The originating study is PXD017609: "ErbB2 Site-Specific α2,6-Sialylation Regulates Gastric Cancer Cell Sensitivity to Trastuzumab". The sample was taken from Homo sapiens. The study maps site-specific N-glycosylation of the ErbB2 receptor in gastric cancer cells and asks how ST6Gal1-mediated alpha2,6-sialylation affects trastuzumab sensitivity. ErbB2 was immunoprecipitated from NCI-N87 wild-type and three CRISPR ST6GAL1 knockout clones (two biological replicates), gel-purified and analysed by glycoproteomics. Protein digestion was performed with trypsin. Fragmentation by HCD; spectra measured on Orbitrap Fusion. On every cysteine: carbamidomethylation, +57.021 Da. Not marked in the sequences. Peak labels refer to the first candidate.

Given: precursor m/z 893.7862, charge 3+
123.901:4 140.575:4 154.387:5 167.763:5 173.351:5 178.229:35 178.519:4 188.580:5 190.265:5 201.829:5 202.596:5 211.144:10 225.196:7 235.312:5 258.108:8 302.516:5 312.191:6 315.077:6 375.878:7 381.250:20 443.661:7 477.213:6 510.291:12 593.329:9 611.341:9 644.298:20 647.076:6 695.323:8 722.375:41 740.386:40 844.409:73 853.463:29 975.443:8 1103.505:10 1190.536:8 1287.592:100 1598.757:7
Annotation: 844.409 y7, 975.443 y8 +M, 1103.505 y10 +GA, 1190.536 y11 +S, 1287.592 y12 +P, 644.298 y12^2+, 1598.757 y15 +PLT, 381.250 b3 +(+26.02)-LLQ, 510.291 b4 +E, 611.341 b5 +T, 740.386 b6 +E, 853.463 b7 +L, 593.329 b5-H2O, 722.375 b6-H2O, 225.196 a2, 211.144 int. PL, 258.108 int. QE, 312.191 int. PLT
Peptide call: (+26.02)-LLQETELVEPLTPSGAMPNQAQMR 40%
Precursor neutral mass: 2678.337 Da